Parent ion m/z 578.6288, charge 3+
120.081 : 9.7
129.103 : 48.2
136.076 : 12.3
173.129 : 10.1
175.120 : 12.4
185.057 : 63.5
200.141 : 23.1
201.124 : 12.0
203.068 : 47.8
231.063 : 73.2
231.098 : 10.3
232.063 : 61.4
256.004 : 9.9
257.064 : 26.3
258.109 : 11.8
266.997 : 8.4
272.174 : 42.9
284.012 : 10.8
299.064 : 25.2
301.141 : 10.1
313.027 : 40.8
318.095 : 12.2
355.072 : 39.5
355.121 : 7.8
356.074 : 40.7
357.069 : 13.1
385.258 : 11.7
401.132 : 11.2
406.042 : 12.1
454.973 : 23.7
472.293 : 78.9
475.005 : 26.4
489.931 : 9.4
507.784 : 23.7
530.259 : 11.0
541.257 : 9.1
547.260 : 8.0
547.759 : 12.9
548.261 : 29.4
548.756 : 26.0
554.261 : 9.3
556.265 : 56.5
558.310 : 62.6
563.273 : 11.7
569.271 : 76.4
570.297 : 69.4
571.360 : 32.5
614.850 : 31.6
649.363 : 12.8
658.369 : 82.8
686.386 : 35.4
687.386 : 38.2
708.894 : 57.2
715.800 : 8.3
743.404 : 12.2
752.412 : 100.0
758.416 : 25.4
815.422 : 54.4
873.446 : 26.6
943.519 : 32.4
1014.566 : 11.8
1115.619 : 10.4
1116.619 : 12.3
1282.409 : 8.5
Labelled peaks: 173.13 is int. SL-CO; 175.12 is y1; 200.14 is int. AK; 201.12 is int. SL; 203.07 is a2; 231.06 is b2; 272.17 is y2; 318.10 is b3; 385.26 is y3; 401.13 is b4-H2O; 472.29 is y4; 507.78 is y9++; 558.31 is y10++; 571.36 is y5; 614.85 is y11++; 649.36 is y12-H2O++; 658.37 is y12++; 686.39 is y6; 708.89 is y13++; 743.40 is y14-H2O++; 752.41 is y14++; 815.42 is y7; 943.52 is y8; 1014.57 is y9; 1115.62 is y10; 1116.62 is y10 13C
Call: DDSTSLTAKEDVSIPR
Match probability: 0.99
Modifications: none | Formula: C71H120N20O30 | Error: +9.6 ppm | Protein: Myomegalin (PDE4DIP, Q5VU43) | Residues: 724-739

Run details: Organism: Homo sapiens. Protein digestion was performed with trypsin. Fragmentation mode: HCD.